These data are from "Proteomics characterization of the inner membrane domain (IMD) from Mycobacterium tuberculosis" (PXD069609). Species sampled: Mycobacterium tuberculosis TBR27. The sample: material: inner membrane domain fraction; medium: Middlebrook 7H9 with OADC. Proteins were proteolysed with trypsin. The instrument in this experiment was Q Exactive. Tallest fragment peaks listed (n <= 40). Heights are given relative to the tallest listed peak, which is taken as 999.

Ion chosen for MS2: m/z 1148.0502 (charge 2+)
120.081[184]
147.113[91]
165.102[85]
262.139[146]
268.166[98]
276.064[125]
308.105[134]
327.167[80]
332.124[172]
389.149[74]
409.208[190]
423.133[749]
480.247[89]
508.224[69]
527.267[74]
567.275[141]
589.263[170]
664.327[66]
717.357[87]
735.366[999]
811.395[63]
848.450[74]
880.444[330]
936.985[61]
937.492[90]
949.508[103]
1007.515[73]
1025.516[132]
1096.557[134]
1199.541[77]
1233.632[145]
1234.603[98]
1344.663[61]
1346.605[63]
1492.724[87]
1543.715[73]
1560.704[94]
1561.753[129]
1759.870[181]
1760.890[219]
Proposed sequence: FC[+57.0215]DLPGIMQHFTIPASAFDK 99%
Modifications: carbamidomethylation on C2 | Elemental formula: C105H155N25O29S2 | Calculated mass: 2294.0864 Da | Explained intensity: 87% | Bond coverage: 14 of 19 | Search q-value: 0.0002 | Source protein: Glutamine synthetase (glnA1, P9WN39) | Location: 25-44 | Organism: Mycobacterium tuberculosis | Precursor neutral mass: 2294.086 Da
Fragment matches: 120.081 [imm(F)] | 147.113 [y1] | 262.139 [y2] | 268.166 [internal LPG] | 276.064 [internal C[+57.0215]D] | 308.105 [b2] | 327.167 [internal PASA] | 389.149 [internal C[+57.0215]DL] | 409.208 [y3] | 423.133 [b3] | 480.247 [y4] | 527.267 [internal PGIMQ] | 567.275 [y5] | 589.263 [internal PASAFD] | 664.327 [internal PGIMQH] | 717.357 [y7-H2O] | 735.366 [y7] | 848.450 [y8] | 880.444 [y16++] | 936.985 [y17++] | 937.492 [y17++ 13C] | 949.508 [y9] | 1096.557 [y10] | 1199.541 [b10] | 1233.632 [y11] | 1344.663 [y12-NH3] | 1346.605 [b11] | 1492.724 [y13] | 1543.715 [b13-NH3] | 1560.704 [b13] | 1759.870 [y16] | 1760.890 [y16 13C]